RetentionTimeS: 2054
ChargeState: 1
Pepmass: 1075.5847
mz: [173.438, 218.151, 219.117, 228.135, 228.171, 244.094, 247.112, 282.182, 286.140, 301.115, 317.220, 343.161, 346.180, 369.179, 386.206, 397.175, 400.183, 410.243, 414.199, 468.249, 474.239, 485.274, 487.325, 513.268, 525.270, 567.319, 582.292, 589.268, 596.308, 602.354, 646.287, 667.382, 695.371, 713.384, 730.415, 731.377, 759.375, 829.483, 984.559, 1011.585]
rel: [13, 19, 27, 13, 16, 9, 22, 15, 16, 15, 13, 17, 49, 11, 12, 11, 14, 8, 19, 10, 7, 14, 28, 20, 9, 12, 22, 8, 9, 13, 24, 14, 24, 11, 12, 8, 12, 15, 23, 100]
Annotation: {"y(2)": 218.151, "a(2)": 219.117, "b(2)": 247.112, "b(3)-64": 282.182, "int. DGI": 286.140, "int. QDG": 301.115, "y(3)": 317.220, "int. VQD": 343.161, "b(3)": 346.180, "int. VQDG": 400.183, "b(4)-64": 410.243, "int. QDGI": 414.199, "b(4)": 474.239, "y(5)": 487.325, "b(5)-64": 525.270, "b(6)-64": 582.292, "b(5)": 589.268, "y(6)": 602.354, "b(6)": 646.287, "b(7)-64": 695.371, "y(7)-17": 713.384, "y(7)": 730.415, "a(7)": 731.377, "b(7)": 759.375, "y(8)": 829.483, "precursor-64": 1011.585}
Best candidate: M(ox)VVQDGIVKA (99%)
Modifications: oxidation on M1
Matched intensity: 74%
Bond coverage: 7 of 9
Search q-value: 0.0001
Source protein: Peroxiredoxin-5, mitochondrial (PRDX5, P30044)
Protein positions: 183-192
Neutral mass: 1074.577 Da

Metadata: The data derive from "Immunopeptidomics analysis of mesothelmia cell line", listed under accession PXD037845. The sample comes from Homo sapiens. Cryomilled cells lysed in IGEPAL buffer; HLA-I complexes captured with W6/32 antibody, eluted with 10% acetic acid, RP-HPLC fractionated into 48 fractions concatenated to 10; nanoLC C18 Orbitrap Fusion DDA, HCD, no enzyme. The samples were not digested with a protease. The peptides were measured on Orbitrap Fusion.